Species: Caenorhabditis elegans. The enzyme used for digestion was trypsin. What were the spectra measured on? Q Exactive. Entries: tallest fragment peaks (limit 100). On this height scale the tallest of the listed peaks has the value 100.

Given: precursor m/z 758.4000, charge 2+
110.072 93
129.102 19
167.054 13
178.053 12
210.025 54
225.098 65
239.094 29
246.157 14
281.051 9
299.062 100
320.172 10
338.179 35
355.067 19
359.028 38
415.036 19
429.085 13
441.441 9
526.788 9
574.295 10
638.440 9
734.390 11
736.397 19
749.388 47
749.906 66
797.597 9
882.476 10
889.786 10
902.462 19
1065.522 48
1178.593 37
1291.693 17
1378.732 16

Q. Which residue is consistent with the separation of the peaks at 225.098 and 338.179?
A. The gap is 113.081, which matches leucine or isoleucine (L/I), residue mass 113.084.

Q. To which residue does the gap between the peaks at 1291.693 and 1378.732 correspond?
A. The gap is 87.039, which matches serine (S), residue mass 87.032.

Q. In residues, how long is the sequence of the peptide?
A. A total of 13 residues.

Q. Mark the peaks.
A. immonium H at 110.07, b2 at 225.10, y2 at 246.16, b3-H2O at 320.17, b3 at 338.18, y5 at 574.30, prec-H2O++ at 749.39, y8 at 902.46, y9 at 1065.52, y10 at 1178.59, y11 at 1291.69, y12 at 1378.73

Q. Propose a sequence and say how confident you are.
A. HSLLYSQIAQEAR
Reliability: secure
Not ruled out: none